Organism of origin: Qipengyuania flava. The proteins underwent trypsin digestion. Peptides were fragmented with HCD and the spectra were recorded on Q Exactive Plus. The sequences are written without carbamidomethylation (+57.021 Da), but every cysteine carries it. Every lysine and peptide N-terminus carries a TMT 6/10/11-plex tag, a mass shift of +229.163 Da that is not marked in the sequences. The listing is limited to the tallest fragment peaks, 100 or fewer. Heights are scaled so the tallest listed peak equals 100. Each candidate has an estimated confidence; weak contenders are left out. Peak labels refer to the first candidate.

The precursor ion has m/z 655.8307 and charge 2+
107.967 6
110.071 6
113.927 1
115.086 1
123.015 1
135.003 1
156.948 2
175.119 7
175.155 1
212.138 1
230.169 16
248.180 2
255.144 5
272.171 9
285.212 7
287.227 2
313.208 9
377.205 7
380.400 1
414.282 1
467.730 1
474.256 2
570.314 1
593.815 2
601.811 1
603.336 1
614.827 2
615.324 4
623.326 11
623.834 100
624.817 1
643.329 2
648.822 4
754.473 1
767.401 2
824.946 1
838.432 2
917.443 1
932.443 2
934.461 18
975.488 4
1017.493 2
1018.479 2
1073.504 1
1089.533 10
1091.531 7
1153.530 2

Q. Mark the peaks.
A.
110.071 immonium H
175.119 y1+
230.169 whole tag
255.144 y2-NH3+
272.171 y2+
377.205 b1+
467.730 y8++
474.256 b2+
623.834 precursor-CH4SO++
643.329 y5+
767.401 b5-CH4SO+
917.443 y8-NH3+
934.461 y8+

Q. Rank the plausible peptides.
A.
1. M(ox)PGHYAHPR	confident, 98%

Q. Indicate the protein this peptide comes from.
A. Amidohydrolase (EKJ_09020, A0A3T1CGE4), residues 489 to 497 (shared; other genes: 1).

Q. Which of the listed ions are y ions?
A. y1, y2, y5 and y8.